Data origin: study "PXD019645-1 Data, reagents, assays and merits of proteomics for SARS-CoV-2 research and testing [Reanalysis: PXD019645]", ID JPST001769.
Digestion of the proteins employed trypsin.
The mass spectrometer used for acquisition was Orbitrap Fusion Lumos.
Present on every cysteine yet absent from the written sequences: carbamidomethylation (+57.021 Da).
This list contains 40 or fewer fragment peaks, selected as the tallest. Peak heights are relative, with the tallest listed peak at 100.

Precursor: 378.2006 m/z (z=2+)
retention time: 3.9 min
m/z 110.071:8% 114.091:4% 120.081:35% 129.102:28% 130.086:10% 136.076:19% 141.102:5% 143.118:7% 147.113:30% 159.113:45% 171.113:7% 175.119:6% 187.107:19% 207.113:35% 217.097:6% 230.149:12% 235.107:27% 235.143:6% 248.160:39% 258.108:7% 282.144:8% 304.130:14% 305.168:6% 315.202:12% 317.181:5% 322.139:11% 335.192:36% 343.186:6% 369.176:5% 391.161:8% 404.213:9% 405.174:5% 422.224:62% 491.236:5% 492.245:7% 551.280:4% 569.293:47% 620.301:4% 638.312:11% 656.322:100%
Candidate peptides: {"VSFSSTK": "confident"}
Modifications: none | Explained intensity: 81% | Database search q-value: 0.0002 | Precursor neutral mass: 754.387 Da
Fragment annotation:
y_6: 656.32
y_4: 422.22
y_5: 569.29
a_2: 159.11
y_2: 248.16
y_3: 335.19
internal SF-CO: 207.11
immonium F: 120.08
y_1: 147.11
y_1-H2O: 129.10
internal SF: 235.11
b_2: 187.11
internal SFS-H2O: 304.13
y_2-H2O: 230.15
y_6-H2O: 638.31
internal SFS: 322.14
y_1-NH3: 130.09
y_4-H2O: 404.21
internal SF-H2O: 217.10
y_3-H2O: 317.18
y_5-H2O: 551.28